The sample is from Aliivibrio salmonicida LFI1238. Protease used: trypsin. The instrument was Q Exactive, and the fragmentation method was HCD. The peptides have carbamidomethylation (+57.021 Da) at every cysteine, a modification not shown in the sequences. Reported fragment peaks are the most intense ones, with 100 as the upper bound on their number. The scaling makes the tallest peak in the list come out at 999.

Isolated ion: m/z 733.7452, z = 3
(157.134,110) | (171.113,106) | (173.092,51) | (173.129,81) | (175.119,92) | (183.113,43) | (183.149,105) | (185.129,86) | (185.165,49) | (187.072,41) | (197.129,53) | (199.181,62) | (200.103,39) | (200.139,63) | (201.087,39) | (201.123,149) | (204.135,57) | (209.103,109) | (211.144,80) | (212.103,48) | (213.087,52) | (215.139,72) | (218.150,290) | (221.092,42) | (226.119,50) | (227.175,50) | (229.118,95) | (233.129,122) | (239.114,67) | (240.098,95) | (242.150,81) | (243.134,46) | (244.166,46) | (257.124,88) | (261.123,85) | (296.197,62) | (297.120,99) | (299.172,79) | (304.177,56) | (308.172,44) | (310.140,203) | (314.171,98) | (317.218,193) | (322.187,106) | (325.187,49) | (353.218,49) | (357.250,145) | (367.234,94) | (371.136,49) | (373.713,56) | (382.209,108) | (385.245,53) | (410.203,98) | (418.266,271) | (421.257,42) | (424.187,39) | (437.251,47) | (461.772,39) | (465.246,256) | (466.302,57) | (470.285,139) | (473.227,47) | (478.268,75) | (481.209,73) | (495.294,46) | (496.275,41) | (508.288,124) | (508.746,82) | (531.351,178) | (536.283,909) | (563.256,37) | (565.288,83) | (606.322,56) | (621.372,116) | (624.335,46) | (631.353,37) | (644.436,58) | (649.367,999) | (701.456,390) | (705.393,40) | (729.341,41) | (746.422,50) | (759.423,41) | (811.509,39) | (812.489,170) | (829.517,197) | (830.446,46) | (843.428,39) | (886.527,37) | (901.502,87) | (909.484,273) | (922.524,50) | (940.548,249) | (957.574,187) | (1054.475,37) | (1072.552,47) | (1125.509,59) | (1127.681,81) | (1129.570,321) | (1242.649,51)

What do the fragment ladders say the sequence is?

Precursor neutral mass is 2198.214 Da (m/z 733.7452, charge state 3+).

The y-ion series, read from the C-terminus, with a start of 19.018 (water plus a proton):
y2 218.150: +199.132 = a gap, perhaps A + K
y3 317.218: +99.068 = V
y4 418.266: +101.048 = T
y5 531.351: +113.085 = L/I
y6 644.436: +113.085 = L/I
y7 701.456: +57.020 = G
y8 829.517: +128.061 = Q
y9 957.574: +128.057 = Q
y11 1127.681: +170.107 = a gap, perhaps A + V, or G + L/I
How far from the last y ion to MH+? 1071.54 = a gap that this step does not resolve

b series read N-terminus first; origin at a proton (1.007):
b2 229.118: +228.111 = a gap, perhaps D + L/I, or E + V, or M + P
b4 465.246: +236.128 = a gap, perhaps H + V
b5 536.283: +71.037 = A
b6 649.367: +113.084 = L/I
b7 746.422: +97.055 = P
b8 909.484: +163.062 = Y
b9 1072.552: +163.068 = Y
b10 1129.570: +57.018 = G
b11 1242.649: +113.079 = L/I

From these steps alone: [228.111][236.128]ALPYYGLQQGLLTV[199.132]. L stands for leucine or isoleucine, which have the same mass.

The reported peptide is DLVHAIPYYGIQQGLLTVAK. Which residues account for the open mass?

DL weighs 228.111, for the gap of 228.111.
VH weighs 236.127, for the gap of 236.128.
AK weighs 199.132, for the gap of 199.132.
Total: 2198.210 Da calculated, 2198.214 Da from the precursor.

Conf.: 0.99
Annotation:
* 649.367 = b6+
* 536.283 = b5+
* 701.456 = y7+
* 1129.570 = b10+
* 218.150 = y2+
* 909.484 = b8+
* 418.266 = y4+
* 465.246 = b4+
* 940.548 = y9-NH3+
* 829.517 = y8+
* 317.218 = y3+
* 957.574 = y9+
* 531.351 = y5+
* 812.489 = y8-NH3+
* 201.123 = a2+
* 470.285 = y9-H2O++
* 508.288 = a5+
* 233.129 = b4++
* 621.372 = a6+
* 157.134 = int AI-CO
* 209.103 = int HA
* 322.187 = int HAI
* 171.113 = int GI
* 183.149 = int IP-CO
* 229.118 = b2+
* 257.124 = int QQ
* 185.129 = int AI
* 261.123 = int PY
* 565.288 = b10++
* 1127.681 = y11+
* 242.150 = int IQ
* 211.144 = int IP
* 299.172 = int GIQ
* 481.209 = int PYYG
* 215.139 = int LT
* 200.139 = y2-H2O+
* 199.181 = int LL-CO
* 644.436 = y6+
* 373.713 = b7++
* 197.129 = int LT-H2O
* 385.245 = int GLLT
* 1242.649 = b11+
* 227.175 = int LL
* 746.422 = b7+
* 325.187 = b6++
* 1072.552 = b9+
* 437.251 = a4+
* 308.172 = int VHA
* 421.257 = int LVHA
* 221.092 = int YG
* 811.509 = y8-H2O+
* 424.187 = int PYY
* 631.353 = b6-H2O+